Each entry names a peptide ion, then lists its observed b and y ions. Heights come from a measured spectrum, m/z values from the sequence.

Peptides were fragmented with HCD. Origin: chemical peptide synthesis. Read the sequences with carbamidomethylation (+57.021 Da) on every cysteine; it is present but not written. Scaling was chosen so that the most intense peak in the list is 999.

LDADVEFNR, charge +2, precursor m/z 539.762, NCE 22
- 965.43	420 [y8]
- 850.41	999 [y7]
- 790.36	20 [b7]
- 779.37	440 [y6]
- 664.34	430 [y5]
- 643.29	60 [b6]
- 565.27	779 [y4]
- 514.25	190 [b5]
- 483.22	20 [y8++]
- 436.23	250 [y3]
- 425.71	110 [y7++]
- 415.18	270 [b4]
- 332.67	30 [y5++]
- 300.16	180 [b3]
- 289.16	80 [y2]
- 229.12	759 [b2]
- 175.12	30 [y1]

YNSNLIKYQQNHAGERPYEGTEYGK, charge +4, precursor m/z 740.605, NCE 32
- 1456.67	67 [y13]
- 1385.63	112 [y12]
- 1298.13	101 [y22++]
- 1297.11	90 [b22++]
- 1184.57	146 [y20++]
- 1128.03	348 [y19++]
- 1063.98	741 [y18++]
- 1043.47	191 [y9]
- 982.45	225 [y17++]
- 938.44	56 [b24+++]
- 932.78	270 [y24+++]
- 919.43	202 [b23+++]
- 918.42	157 [y16++]
- 894.77	999 [y23+++]
- 865.76	494 [y22+++]
- 865.07	135 [b22+++]
- 854.39	270 [y15++]
- 827.74	247 [y21+++]
- 797.37	337 [y14++]
- 790.05	505 [y20+++]
- 788.38	112 [b20+++]
- 783.35	90 [y7]
- 752.35	965 [y19+++]
- 728.84	573 [y13++]
- 709.66	326 [y18+++]
- 705.36	90 [b6]
- 693.32	415 [y12++]
- 655.30	101 [y17+++]
- 654.31	135 [y6]
- 612.62	56 [y16+++]
- 600.29	67 [y10++]
- 592.27	213 [b5]
- 531.91	202 [y14+++]
- 479.19	90 [b4]
- 367.20	640 [y3]
- 365.15	168 [b3]
- 278.11	864 [b2]
- 204.13	595 [y2]
- 147.11	359 [y1]

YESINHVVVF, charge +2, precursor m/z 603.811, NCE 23
- 1043.55	40 [y9]
- 1041.54	559 [b9]
- 942.47	999 [b8]
- 914.51	370 [y8]
- 843.40	160 [b7]
- 827.48	30 [y7]
- 744.33	40 [b6]
- 714.39	40 [y6]
- 521.27	360 [b9++]
- 471.74	420 [b8++]
- 422.20	90 [b7++]
- 380.15	40 [b3]
- 364.22	20 [y3]
- 293.11	340 [b2]
- 265.15	679 [y2]
- 166.09	509 [y1]

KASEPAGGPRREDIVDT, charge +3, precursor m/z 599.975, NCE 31
- 835.41	999 [y16++]
- 799.89	756 [y15++]
- 756.38	54 [y14++]
- 691.85	351 [y13++]
- 676.34	54 [b13++]
- 579.30	54 [y10++]
- 416.21	27 [b4]
- 235.09	54 [y2]
- 200.14	81 [b2]

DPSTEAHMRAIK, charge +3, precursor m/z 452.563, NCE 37
- 1143.59	20 [y10]
- 1056.56	40 [y9]
- 955.51	310 [y8]
- 826.47	599 [y7]
- 755.43	709 [y6]
- 620.83	30 [y11++]
- 618.38	999 [y5]
- 572.30	789 [y10++]
- 528.78	410 [y9++]
- 487.34	310 [y4]
- 478.26	320 [y8++]
- 413.74	689 [y7++]
- 378.22	789 [y6++]
- 331.23	80 [y3]
- 309.69	50 [y5++]
- 300.12	440 [b3]
- 260.20	100 [y2]
- 213.09	360 [b2]
- 147.11	619 [y1]

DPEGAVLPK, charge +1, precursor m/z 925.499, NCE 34
- 810.47	280 [y8]
- 713.42	20 [y7]
- 682.34	380 [b7]
- 584.38	70 [y6]
- 569.26	969 [b6]
- 527.36	20 [y5]
- 470.19	999 [b5]
- 456.32	80 [y4]
- 399.15	170 [b4]
- 357.25	260 [y3]
- 342.13	90 [b3]
- 244.17	470 [y2]
- 213.09	60 [b2]
- 147.11	80 [y1]

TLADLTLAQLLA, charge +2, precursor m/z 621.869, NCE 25
- 1040.60	729 [b10]
- 927.51	999 [b9]
- 799.46	150 [b8]
- 728.42	190 [b7]
- 628.40	50 [y6]
- 615.33	100 [b6]
- 514.29	170 [b5]
- 444.28	50 [y4]
- 401.20	70 [b4]
- 316.22	50 [y3]
- 286.18	60 [b3]
- 215.14	320 [b2]
- 203.14	430 [y2]

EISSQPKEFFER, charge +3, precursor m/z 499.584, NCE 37
- 1080.55	20 [y8]
- 952.49	999 [y7]
- 855.44	260 [y6]
- 727.34	519 [y5]
- 627.81	160 [y10++]
- 598.30	340 [y4]
- 584.29	40 [y9++]
- 523.76	20 [b9++]
- 476.75	330 [y7++]
- 451.23	160 [y3]
- 428.22	100 [y6++]
- 304.16	70 [y2]
- 243.13	30 [b2]
- 226.12	20 [y3++]
- 175.12	270 [y1]

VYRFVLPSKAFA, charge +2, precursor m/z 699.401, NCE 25
- 1161.68	60 [b10]
- 1090.64	140 [b9]
- 979.56	80 [y9]
- 962.55	170 [b8]
- 875.51	30 [b7]
- 778.46	839 [b6]
- 733.42	70 [y7]
- 665.38	160 [b5]
- 654.88	649 [b11++]
- 649.87	10 [y11++]
- 620.34	280 [y6]
- 581.34	999 [b10++]
- 568.33	20 [y10++]
- 545.82	120 [b9++]
- 523.29	20 [y5]
- 438.26	60 [b7++]
- 436.26	50 [y4]
- 419.24	40 [b3]
- 389.73	10 [b6++]
- 308.16	50 [y3]
- 237.12	90 [y2]

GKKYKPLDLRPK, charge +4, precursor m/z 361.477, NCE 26
- 741.46	20 [y6]
- 629.39	20 [y10++]
- 628.38	50 [y5]
- 605.38	20 [b5]
- 565.34	10 [y9++]
- 513.35	30 [y4]
- 477.28	40 [b4]
- 465.77	280 [b8++]
- 432.93	20 [b11+++]
- 419.93	60 [y10+++]
- 419.76	180 [y7++]
- 408.26	20 [b7++]
- 400.58	40 [b10+++]
- 400.27	50 [y3]
- 371.23	20 [y6++]
- 351.72	10 [b6++]
- 314.69	10 [y5++]
- 314.22	20 [b3]
- 303.19	120 [b5++]
- 280.18	90 [y7+++]
- 257.18	999 [y4++]
- 244.17	60 [y2]
- 186.12	60 [b2]
- 147.11	30 [y1]

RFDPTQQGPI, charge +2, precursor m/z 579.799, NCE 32
- 930.44	659 [b8]
- 873.42	380 [b7]
- 745.36	360 [b6]
- 740.39	20 [y7]
- 617.30	200 [b5]
- 516.26	50 [b4]
- 465.73	150 [b8++]
- 437.21	30 [b7++]
- 419.20	759 [b3]
- 414.23	40 [y4]
- 373.19	20 [b6++]
- 309.16	30 [b5++]
- 304.18	40 [b2]
- 286.18	270 [y3]
- 229.15	999 [y2]
- 132.10	20 [y1]

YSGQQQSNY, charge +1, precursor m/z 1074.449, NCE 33
- 692.30	310 [b6]
- 639.27	160 [y5]
- 564.24	979 [b5]
- 511.21	260 [y4]
- 436.18	999 [b4]
- 308.12	170 [b3]
- 251.10	629 [b2]

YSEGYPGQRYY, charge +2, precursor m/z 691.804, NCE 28
- 1219.54	60 [y10]
- 1132.51	80 [y9]
- 1038.46	10 [b9]
- 1003.46	150 [y8]
- 946.44	60 [y7]
- 783.38	999 [y6]
- 686.33	50 [y5]
- 600.23	40 [b5]
- 501.25	20 [y3]
- 473.72	10 [y7++]
- 437.17	100 [b4]
- 392.19	80 [y6++]
- 380.15	10 [b3]
- 251.10	80 [b2]